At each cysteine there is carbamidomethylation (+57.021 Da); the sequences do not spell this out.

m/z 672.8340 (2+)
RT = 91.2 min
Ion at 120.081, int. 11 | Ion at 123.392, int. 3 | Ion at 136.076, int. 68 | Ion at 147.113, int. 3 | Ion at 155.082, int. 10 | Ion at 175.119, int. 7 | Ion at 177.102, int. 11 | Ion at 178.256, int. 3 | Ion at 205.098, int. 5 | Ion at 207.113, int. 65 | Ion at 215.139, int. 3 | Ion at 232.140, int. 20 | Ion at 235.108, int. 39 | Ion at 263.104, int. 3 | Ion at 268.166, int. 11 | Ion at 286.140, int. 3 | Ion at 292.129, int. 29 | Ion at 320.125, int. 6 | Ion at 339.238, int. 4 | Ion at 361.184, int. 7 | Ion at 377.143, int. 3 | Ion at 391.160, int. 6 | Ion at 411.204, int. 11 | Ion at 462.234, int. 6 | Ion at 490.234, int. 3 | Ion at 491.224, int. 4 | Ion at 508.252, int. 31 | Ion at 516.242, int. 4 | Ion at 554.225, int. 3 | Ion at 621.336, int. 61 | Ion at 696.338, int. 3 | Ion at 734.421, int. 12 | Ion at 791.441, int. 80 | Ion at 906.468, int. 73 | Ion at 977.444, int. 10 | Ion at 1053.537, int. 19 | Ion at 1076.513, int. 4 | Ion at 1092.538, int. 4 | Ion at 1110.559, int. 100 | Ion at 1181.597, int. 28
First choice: YAGFDGIIFEGR
Assignment confidence: 0.99
Close rivals: none in contention
Formula: C63H89N15O18 | Monoisotopic mass: 1343.6510 Da | Cleavages seen: 11 of 11 | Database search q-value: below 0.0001 | Observed mass: 1343.653 Da | Order taken from the database: none
Fragment assignments:
mz,ion
120.08,imm(F)
136.08,imm(Y)
175.12,y1+
177.10,int. GF-CO
205.10,int. GF
207.11,a2+
232.14,y2+
235.11,b2+
263.10,int. FD
286.14,int. DGI
292.13,b3+
320.13,int. GFD
361.18,y3+
377.14,int. GFDG
391.16,int. AGFD
491.22,y4-NH3+
508.25,y4+
554.23,b5+
621.34,y5+
734.42,y6+
791.44,y7+
906.47,y8+
1053.54,y9+
1092.54,y10-H2O+
1110.56,y10+
1181.60,y11+

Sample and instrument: Sample origin: Moorella thermoacetica ATCC 39073. Sample conditions: strain: ATCC 39073. The digesting enzyme was trypsin. How were the spectra acquired? On Orbitrap Fusion Lumos, using HCD.